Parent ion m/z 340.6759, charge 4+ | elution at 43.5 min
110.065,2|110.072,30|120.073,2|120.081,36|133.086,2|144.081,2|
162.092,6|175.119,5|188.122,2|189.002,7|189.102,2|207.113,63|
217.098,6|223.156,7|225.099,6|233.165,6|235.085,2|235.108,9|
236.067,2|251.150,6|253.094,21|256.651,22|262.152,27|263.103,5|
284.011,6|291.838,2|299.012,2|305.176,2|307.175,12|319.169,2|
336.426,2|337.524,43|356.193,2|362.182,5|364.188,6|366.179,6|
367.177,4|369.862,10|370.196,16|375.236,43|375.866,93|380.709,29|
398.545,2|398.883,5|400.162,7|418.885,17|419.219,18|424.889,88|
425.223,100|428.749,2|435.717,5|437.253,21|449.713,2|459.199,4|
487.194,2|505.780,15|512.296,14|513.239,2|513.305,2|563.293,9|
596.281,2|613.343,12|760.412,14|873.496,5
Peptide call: SFDHIFTHISR
Chance of being right: 0.99
Mods: none; Chemical formula: C62H90N18O17; Precursor error: +1.0 ppm; Intensity explained: 84%; Cleavages seen: 10 of 10; From protein: Kinesin-like protein KIF3B (KIF3B, O15066); Residues: 122-132; Species: Homo sapiens; Residues the ladder does not order: none
Peak assignments: 175.119 y1, 262.152 y2, 375.236 y3, 188.122 y3++, 512.296 y4, 256.651 y4++, 613.343 y5, 307.175 y5++, 760.412 y6, 380.709 y6++, 873.496 y7, 437.253 y7++, 291.838 y7+++, 505.780 y8++, 337.524 y8+++, 563.293 y9++, 375.866 y9+++, 424.889 y10+++, 235.108 b2, 487.194 b4, 217.098 b2-H2O, 207.113 a2, 459.199 a4, 223.156 internal HI-CO, 225.099 internal DH-CO, 251.150 internal HI, 253.094 internal DH, 263.103 internal FD, 366.179 internal DHI, 400.162 internal FDH, 110.072 imm. H, 120.081 imm. F, 425.223 y10+++ isotope

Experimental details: Sample species: Homo sapiens. Peptide fragmentation: HCD.